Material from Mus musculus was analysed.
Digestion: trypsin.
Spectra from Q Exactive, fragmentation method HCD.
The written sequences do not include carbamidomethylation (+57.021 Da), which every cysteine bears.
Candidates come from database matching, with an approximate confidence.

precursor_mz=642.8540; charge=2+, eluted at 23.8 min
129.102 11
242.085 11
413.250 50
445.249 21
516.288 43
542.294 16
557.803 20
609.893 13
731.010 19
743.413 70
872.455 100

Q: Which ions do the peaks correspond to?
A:
413.250 → b3
445.249 → y4
516.288 → y5
542.294 → b4
557.803 → y9^2
743.413 → y7
872.455 → y8

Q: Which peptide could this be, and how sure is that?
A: LGK(gg)EVQAAQAR [0.99]

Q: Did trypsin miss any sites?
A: No missed sites.